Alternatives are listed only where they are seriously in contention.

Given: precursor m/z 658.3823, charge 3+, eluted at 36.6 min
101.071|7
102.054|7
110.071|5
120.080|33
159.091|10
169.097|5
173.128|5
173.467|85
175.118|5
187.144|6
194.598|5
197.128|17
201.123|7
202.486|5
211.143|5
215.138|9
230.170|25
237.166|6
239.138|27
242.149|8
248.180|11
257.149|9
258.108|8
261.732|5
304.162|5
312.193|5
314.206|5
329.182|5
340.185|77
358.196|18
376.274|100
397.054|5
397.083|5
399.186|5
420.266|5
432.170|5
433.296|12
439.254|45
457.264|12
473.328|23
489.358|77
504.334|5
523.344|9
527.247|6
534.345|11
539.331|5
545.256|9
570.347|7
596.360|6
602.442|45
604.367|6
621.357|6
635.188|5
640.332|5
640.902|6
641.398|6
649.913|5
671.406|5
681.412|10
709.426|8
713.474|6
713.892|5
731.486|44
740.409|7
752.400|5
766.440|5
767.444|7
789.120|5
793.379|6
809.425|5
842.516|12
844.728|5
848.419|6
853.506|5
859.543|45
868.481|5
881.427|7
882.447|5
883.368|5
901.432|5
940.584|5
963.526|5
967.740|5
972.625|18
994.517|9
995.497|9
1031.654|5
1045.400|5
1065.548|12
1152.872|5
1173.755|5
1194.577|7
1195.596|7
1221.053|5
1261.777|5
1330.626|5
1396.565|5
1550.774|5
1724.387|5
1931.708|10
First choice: [+42.0106]-TLTVLTDSQIQELLK[+229.1629] (99%)
Modifications: acetylation on the N-terminus and a TMT 6/10/11-plex tag on K15
Calculated monoisotopic mass: 1972.1295 Da
Error: -2.2 ppm
Explained intensity: 54%
From protein: Ornithine cyclodeaminase-like protein (CTHT_0042530, G0SAJ7)
Location: 2-16
Neutral mass: 1972.125 Da
Order not shown by the fragments: T1-L2, T6-Q9
Fragment assignments:
101.071: Imm-Q
102.054: Imm-E
173.128: TV-CO internal
187.144: LT-CO internal
197.128: LT-H2O internal
201.123: TV internal
215.138: LT internal
230.170: whole tag
239.138: b2-H2O
242.149: QI internal
257.149: b2
258.108: QE internal
314.206: LTV internal
329.182: SQI internal
340.185: b3-H2O
358.196: b3
376.274: y1
432.170: TDSQ internal
439.254: b4-H2O
457.264: b4
489.358: y2
570.347: b5
602.442: y3
713.474: y4-H2O
731.486: y4
842.516: y5-NH3
859.543: y5
972.625: y6

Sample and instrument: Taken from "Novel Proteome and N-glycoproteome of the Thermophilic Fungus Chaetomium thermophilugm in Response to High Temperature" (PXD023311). The sample derives from Thermochaetoides thermophila. The protease used was trypsin. Data were collected with HCD fragmentation on Q Exactive Plus.